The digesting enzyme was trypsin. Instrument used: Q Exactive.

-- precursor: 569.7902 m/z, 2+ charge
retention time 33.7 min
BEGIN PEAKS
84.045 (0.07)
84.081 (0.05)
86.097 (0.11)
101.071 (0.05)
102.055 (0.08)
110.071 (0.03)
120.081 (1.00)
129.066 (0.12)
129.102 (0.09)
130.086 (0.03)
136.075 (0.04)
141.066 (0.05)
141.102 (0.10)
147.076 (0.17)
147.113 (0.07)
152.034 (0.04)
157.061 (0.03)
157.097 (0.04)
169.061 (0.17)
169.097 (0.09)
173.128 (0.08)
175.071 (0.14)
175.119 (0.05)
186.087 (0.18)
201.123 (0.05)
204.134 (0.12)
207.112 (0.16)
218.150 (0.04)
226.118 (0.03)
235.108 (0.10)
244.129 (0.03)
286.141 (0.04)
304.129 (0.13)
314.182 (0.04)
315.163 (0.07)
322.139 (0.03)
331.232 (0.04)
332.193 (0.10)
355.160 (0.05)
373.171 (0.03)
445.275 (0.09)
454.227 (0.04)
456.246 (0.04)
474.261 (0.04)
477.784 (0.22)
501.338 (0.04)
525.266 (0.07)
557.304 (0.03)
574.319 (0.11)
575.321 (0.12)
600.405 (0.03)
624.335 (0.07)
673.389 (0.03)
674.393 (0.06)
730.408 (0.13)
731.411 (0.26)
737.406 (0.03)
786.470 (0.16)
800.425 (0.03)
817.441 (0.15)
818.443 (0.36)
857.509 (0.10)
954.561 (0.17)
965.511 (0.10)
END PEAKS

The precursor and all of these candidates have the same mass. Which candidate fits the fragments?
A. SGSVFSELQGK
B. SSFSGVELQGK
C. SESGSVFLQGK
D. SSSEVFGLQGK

B
b and y ions matched in the spectrum: 5 for A, 10 for B, 4 for C and 5 for D.

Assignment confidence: very strong
What each peak is: 147.113 [y1+], 204.134 [y2+], 332.193 [y3+], 445.275 [y4+], 574.319 [y5+], 673.389 [y6+], 730.408 [y7+], 817.441 [y8+], 175.071 [b2+], 322.139 [b3+], 129.102 [y1-H2O+], 130.086 [y1-NH3+], 314.182 [y3-H2O+], 315.163 [y3-NH3+], 157.061 [b2-H2O+], 304.129 [b3-H2O+], 147.076 [a2+], 157.097 [int(GV)], 207.112 [int(SF-CO)], 226.118 [int(SGV-H2O)], 235.108 [int(SF)], 244.129 [int(SGV)], 286.141 [int(GVE)], 373.171 [int(SGVE)], 84.045 [E-H2O immonium], 84.081 [K-NH3 immonium], 86.097 [L/I immonium], 101.071 [Q immonium], 102.055 [E immonium], 120.081 [F immonium]
Likely also present: GQPAGEVAVLAK, charge 2, m/z 570.32; its peaks: 186.087 [b2+], 218.150 [y2+], 331.232 [y3+], 501.338 [y5+], 600.405 [y6+], 786.470 [y8+], 857.509 [y9+], 954.561 [y10+]